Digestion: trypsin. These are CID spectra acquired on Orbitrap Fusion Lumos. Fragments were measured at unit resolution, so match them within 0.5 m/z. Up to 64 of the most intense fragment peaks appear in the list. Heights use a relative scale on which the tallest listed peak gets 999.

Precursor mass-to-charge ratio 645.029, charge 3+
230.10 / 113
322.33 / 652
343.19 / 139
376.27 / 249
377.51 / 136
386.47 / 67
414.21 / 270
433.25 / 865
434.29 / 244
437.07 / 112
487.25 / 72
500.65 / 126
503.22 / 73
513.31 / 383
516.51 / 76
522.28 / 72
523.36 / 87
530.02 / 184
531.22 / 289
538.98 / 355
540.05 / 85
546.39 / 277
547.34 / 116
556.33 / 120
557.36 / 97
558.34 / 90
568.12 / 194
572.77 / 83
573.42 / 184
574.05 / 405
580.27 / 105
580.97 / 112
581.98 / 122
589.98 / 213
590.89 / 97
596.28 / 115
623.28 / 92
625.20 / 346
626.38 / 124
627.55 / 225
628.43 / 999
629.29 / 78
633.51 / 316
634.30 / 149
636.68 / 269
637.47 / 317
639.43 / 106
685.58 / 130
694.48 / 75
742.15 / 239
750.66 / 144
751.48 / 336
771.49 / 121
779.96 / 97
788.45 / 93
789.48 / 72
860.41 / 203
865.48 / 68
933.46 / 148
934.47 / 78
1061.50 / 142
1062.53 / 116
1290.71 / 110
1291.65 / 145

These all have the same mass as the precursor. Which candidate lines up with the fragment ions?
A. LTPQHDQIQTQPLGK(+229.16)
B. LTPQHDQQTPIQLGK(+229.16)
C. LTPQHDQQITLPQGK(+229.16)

(A)

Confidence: very high
Peak annotations: 322.33 y4^2 | 376.27 y1 | 386.47 y5^2 | 433.25 y2 | 434.29 y2 isotope | 500.65 y7^2 | 522.28 b9-H2O^2 | 531.22 b9^2 | 546.39 y3 | 547.34 y3 isotope | 572.77 b10-H2O^2 | 574.05 y13^3 | 581.98 b10^2 | 685.58 b12-H2O^2 | 694.48 b12^2 | 771.49 y5 | 860.41 y13^2 | 933.46 b8 | 934.47 b8 isotope | 1061.50 b9 | 1062.53 b9 isotope | 1290.71 b11